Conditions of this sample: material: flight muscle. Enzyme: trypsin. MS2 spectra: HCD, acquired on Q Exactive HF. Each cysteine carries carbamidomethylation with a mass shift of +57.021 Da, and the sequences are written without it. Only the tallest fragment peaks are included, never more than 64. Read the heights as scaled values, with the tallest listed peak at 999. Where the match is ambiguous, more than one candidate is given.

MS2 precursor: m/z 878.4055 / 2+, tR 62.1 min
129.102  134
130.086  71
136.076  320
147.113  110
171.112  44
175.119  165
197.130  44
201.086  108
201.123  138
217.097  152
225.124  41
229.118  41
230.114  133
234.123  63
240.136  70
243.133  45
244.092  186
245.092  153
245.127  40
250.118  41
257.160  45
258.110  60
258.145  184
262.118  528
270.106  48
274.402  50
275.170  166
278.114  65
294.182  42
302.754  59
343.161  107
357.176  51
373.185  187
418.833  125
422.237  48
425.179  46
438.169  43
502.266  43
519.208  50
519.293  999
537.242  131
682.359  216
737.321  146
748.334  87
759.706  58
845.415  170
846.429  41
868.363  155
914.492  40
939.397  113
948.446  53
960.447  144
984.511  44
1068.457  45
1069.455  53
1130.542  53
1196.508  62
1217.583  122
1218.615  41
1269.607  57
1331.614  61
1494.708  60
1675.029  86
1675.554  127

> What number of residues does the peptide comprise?
14 residues.

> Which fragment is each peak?
147.113 -> y1 +K; 275.170 -> y2 +Q; 422.237 -> y3 +F; 519.293 -> y4 +P; 682.359 -> y5 +Y; 845.415 -> y6 +Y; 960.447 -> y7 +D; 1130.542 -> y9 +GL; 1217.583 -> y10 +S; 1331.614 -> y11 +N; 1494.708 -> y12 +Y; 262.118 -> b2 +FN; 425.179 -> b3 +Y; 129.102 -> y1-18; 130.086 -> y1-17; 257.160 -> y2-18; 258.145 -> y2-17; 502.266 -> y4-17; 245.092 -> b2-17; 234.123 -> a2; 171.112 -> int GL; 201.123 -> int LD-28; 229.118 -> int LD; 245.127 -> int PF; 250.118 -> int NY-28; 278.114 -> int NY; 373.185 -> int PFQ; 136.076 -> imm(Y)

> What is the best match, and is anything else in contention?
FNYNSGLDYYPFQK (99%)